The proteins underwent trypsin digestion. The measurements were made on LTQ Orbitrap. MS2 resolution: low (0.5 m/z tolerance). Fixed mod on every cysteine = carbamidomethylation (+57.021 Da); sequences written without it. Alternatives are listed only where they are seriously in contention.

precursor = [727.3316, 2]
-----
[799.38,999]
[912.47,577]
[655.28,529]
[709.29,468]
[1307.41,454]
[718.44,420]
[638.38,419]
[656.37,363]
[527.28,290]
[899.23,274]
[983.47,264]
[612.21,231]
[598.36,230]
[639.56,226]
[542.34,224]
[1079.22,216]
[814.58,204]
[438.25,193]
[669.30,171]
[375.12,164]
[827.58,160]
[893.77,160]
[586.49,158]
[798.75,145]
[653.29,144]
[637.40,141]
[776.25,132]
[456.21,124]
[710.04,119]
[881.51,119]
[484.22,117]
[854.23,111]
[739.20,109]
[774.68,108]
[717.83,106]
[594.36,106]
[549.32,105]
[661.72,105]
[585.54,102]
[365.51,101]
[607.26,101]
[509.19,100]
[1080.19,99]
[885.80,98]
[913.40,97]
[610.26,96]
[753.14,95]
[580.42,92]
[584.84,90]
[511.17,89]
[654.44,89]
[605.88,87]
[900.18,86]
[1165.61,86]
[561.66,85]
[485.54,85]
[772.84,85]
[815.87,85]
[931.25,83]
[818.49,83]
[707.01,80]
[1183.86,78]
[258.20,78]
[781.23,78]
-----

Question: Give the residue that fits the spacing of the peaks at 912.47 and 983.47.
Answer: Gap: 71.00 | Match: alanine (A) | Residue mass: 71.04

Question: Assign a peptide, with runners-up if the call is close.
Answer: AAQEAALAGES[Phospho]VEK
Chance of being right: 0.99

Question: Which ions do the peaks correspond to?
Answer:
375.12 → y3
799.38 → y7
912.47 → y8
983.47 → y9
655.28 → b7
1307.41 → b13
258.20 → y2-H2O
653.29 → y5-H2O
781.23 → y7-H2O
814.58 → y8-H3PO4
1165.61 → y11-H2O
637.40 → b7-H2O
638.38 → b7-NH3
709.29 → b8-NH3
542.34 → y4 or b6
718.44 → precursor-H2O^2
639.56 → b7-NH3 isotope
913.40 → y8 isotope

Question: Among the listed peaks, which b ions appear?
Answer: b7 and b13.

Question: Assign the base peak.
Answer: m/z 799.38 is assigned as y7, that is, the last 7 residues (AGESVEK), charge 1+.

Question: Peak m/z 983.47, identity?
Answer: The peak at m/z 983.47 is y9: the last 9 residues (ALAGESVEK), charge 1+.